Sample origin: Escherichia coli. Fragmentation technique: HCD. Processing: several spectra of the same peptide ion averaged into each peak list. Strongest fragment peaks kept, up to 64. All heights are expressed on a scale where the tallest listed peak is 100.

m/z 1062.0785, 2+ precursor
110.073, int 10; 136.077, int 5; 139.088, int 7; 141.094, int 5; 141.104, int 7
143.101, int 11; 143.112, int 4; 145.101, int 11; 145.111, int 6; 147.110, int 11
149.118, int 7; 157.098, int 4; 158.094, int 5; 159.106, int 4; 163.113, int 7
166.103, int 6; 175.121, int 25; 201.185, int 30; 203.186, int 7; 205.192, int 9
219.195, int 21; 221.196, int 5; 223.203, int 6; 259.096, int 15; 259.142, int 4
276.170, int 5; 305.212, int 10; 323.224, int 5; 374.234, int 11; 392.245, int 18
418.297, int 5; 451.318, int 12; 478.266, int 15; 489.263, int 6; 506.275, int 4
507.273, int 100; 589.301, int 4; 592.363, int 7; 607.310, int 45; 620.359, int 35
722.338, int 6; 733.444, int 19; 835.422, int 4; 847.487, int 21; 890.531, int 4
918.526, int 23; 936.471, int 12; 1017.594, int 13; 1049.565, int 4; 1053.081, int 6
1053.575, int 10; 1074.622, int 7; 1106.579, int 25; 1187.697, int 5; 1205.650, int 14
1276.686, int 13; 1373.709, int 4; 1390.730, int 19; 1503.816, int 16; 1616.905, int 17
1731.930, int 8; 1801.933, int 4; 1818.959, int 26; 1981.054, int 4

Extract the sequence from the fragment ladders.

The uncharged mass of the precursor at m/z 1062.0785 (2+) is 2122.142 Da.

Starting from water plus a proton (19.018), the y series reads from the C-terminus:
y1 175.121: +156.103 = R
y2 276.170: +101.049 = T
y4 478.266: +202.096 = a gap that fits A + M, or C + V, or T + T (order open)
y5 607.310: +129.044 = E
y6 722.338: +115.028 = D
y7 835.422: +113.084 = L/I
y8 936.471: +101.049 = T
y9 1049.565: +113.094 = L/I
y10 1106.579: +57.014 = G
y11 1205.650: +99.071 = V
y12 1276.686: +71.036 = A
y13 1390.730: +114.044 = N
y14 1503.816: +113.086 = L/I
y15 1616.905: +113.089 = L/I
y16 1731.930: +115.025 = D
Subtracting the last y ion from MH+: 391.22 = S with the terminal +304.21

b series, N-terminal end first, starting from the mass of a proton (1.007):
b1 392.245: +391.238 = S with the terminal +304.21
b2 507.273: +115.028 = D
b3 620.359: +113.086 = L/I
b4 733.444: +113.085 = L/I
b5 847.487: +114.043 = N
b6 918.526: +71.039 = A
b7 1017.594: +99.068 = V
b8 1074.622: +57.028 = G
b9 1187.697: +113.075 = L/I

These steps get as far as [iTRAQ8plex]-SDLLNAVGLTLDE[202.096]TR, leaving the gaps open. L = Leu or Ile.

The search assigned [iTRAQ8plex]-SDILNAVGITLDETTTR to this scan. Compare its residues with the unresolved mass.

- TT: calculated 202.095, observed 202.096
Peptide mass: 2122.142 Da (calculated).

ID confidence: near certain
Assignments: 175.12: y(1) | 276.17: y(2) | 478.27: y(4) | 607.31: y(5) | 722.34: y(6) | 835.42: y(7) | 936.47: y(8) | 1049.57: y(9) | 1106.58: y(10) | 1205.65: y(11) | 1276.69: y(12) | 1390.73: y(13) | 1503.82: y(14) | 1616.91: y(15) | 1731.93: y(16) | 392.25: b(1) | 507.27: b(2) | 620.36: b(3) | 733.44: b(4) | 847.49: b(5) | 918.53: b(6) | 1017.59: b(7) | 1074.62: b(8) | 1187.70: b(9) | 158.09: y(1)-NH3 | 259.14: y(2)-NH3 | 589.30: y(5)-H2O | 1373.71: y(13)-NH3 | 489.26: b(2)-H2O | 592.36: a(3) | 890.53: a(6) | 1053.08: precursor-H2O++ | 1053.58: precursor-NH3++ | 157.10: internal-VG | 305.21: whole tag